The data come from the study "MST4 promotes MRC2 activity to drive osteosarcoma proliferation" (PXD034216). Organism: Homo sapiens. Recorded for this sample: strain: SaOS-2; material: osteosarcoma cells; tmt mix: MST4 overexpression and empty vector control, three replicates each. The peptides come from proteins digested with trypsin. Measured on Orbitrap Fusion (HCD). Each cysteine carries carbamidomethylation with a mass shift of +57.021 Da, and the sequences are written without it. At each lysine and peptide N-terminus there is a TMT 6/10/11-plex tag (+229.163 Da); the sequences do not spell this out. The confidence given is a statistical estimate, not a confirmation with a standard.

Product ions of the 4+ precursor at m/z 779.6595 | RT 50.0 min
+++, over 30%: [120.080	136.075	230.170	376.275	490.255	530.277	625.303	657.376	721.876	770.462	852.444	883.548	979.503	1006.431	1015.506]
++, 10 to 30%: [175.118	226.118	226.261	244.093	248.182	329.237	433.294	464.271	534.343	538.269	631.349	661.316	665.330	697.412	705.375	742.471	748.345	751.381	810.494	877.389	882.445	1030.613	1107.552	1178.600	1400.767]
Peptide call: IGQELLFPPQENVQDAGAPGGHTQNLR
Match confidence: strong
Matched intensity: 50%; Backbone bonds with an ion: 10 of 26; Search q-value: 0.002; Protein match: Protein PRRC2B (PRRC2B, Q5JSZ5); Residues: 825-851; Species: Homo sapiens
Annotated peaks:
120.08  Imm-F
230.17  cleaved tag
770.46  b5
979.50  y9
657.38  b4
883.55  b6
490.26  y9 2+
751.38  y6-NH3
175.12  y1
1030.61  b7
226.12  int. PQ
631.35  y5
1107.55  y11
1178.60  y12
882.45  y8
244.09  int. EN